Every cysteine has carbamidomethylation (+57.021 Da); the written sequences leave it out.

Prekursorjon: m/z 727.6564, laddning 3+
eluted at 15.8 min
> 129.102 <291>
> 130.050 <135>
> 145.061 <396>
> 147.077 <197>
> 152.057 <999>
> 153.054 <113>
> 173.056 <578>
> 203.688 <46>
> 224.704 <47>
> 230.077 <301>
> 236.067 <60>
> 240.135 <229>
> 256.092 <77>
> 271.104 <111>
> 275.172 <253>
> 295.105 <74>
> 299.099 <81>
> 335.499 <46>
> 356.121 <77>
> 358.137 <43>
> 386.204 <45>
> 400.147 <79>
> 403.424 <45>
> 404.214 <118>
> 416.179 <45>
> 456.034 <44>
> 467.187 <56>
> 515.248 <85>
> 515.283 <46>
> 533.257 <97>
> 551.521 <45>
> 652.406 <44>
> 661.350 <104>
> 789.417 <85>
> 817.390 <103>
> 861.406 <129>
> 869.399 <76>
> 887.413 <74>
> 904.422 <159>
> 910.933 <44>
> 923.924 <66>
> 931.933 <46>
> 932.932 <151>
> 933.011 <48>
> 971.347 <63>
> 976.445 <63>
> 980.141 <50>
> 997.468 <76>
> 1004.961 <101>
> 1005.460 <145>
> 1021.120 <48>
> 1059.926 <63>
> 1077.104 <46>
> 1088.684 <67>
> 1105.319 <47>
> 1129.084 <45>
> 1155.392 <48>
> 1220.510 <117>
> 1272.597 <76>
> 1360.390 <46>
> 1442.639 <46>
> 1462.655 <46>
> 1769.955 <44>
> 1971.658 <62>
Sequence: [Carbamyl]-EGSGSSGTGEQKEDQKEEKQ [0.99]
Modifications: carbamylation on the N-terminus
Chemical formula: C84H137N27O41
Share of listed intensity explained: 47%
Protein: Stress-70 protein, mitochondrial (HSPA9, P38646)
Location: 660-679
Organism: Homo sapiens
Neutral mass: 2179.947 Da
Order taken from the database: G4-S6, G7-D14
Fragment assignments: 130.050 is y1-NH3 | 145.061 is a1 | 147.077 is y1 | 173.056 is b1 | 230.077 is b2 | 275.172 is y2 | 299.099 is b3-H2O | 356.121 is b4-H2O | 386.204 is y3-H2O | 404.214 is y3 | 416.179 is internal TGEQ | 515.248 is y4-H2O | 515.283 is internal KEEK | 533.257 is y4 | 661.350 is y5 | 789.417 is y6 | 817.390 is y14++ | 887.413 is y7-NH3 | 923.924 is y17-H2O++ | 932.932 is y17++ | 976.445 is y18++ | 1004.961 is y19++ | 1005.460 is y19++ isotope | 1272.597 is y10-NH3

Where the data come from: Taxon: Homo sapiens. Sample conditions: clinical group: histologically normal; time: fetal; material: heart; extract: basic reversed-phase peptide fractionation; method: basic reversed-phase fractionation, LTQ Orbitrap Elite; fraction: 21. These are HCD spectra.